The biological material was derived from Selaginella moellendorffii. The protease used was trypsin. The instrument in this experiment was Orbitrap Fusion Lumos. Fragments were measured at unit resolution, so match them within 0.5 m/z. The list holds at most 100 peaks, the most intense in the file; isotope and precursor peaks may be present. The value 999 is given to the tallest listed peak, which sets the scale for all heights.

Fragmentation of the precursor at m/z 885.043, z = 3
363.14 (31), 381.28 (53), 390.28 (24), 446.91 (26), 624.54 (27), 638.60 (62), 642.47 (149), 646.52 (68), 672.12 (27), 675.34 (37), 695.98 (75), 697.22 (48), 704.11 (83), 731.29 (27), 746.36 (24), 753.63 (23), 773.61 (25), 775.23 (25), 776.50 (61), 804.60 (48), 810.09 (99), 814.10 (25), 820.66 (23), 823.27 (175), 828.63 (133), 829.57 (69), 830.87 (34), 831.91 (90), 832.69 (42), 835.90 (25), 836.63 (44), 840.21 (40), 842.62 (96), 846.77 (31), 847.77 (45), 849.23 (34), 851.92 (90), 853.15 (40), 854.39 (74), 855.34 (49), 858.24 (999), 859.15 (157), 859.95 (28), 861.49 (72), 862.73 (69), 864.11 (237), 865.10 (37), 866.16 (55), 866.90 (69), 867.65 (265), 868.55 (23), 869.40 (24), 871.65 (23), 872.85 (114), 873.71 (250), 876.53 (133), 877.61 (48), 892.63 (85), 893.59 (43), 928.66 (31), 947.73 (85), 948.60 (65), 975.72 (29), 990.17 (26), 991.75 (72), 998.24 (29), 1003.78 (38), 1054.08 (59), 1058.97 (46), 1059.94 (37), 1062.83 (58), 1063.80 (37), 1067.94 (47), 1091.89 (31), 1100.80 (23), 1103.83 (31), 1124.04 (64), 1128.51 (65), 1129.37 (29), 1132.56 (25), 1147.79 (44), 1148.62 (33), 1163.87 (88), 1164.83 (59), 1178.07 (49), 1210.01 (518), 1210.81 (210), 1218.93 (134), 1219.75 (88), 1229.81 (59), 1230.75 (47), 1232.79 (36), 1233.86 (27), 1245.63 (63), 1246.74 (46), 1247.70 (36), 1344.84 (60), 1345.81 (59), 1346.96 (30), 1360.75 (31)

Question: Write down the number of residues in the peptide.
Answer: Residue count: 24.

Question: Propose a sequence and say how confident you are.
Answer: EPTAM(+15.99)ETDKEDDKGDVPMEEGDAK
Assignment confidence: near certain
Alternatives: -

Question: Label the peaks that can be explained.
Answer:
| m/z | ion |
|---|---|
| 876.53 | y8 |
| 1163.87 | y21(2+) |
| 675.34 | b6 |
| 1218.93 | b22(2+) |
| 858.24 | y8-18 |
| 872.85 | y16-18(2+) |
| 859.15 | y8-18 isotope |
| 877.61 | y8 isotope |

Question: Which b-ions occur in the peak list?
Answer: b6 and b22.